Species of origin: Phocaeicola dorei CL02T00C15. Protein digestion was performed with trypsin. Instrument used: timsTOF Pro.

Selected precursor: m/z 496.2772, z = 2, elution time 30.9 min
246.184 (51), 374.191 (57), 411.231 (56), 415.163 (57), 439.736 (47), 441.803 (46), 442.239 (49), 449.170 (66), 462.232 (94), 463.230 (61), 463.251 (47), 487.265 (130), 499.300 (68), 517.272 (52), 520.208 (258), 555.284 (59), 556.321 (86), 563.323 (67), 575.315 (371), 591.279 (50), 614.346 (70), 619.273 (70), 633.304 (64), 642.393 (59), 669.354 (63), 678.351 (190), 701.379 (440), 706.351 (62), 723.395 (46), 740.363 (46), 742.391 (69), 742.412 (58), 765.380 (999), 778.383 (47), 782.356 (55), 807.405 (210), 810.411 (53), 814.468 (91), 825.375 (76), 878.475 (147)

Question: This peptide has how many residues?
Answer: Residue count: 9.

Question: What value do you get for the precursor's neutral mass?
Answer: By the relation M = (m/z − 1.00728) × 2, M is 990.540 Da.

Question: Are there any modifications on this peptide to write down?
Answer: Yes, the peptide has oxidation on M5.

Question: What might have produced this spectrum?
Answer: LLSDM[+15.9949]VAVK (very strong)

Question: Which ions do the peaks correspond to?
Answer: y2 (246.184) | y5 (563.323) | y6 (678.351) | y7 (765.380) | y8 (878.475) | y8^2 (439.736) | y7-64 (701.379) | y7-18^2 (374.191) | y8-64 (814.468) | b4-18 (411.231) | precursor-18^2 (487.265) | internal SDM[+15.9949]V (449.170)

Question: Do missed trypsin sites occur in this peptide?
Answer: Missed sites: 0.

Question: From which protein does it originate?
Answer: Pyrophosphate--fructose 6-phosphate 1-phosphotransferase (pfp, A0AB35C4Z3), residues 389 to 397.

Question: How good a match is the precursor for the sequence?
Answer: That is an error of -2.1 ppm, since the calculated m/z is 496.2783.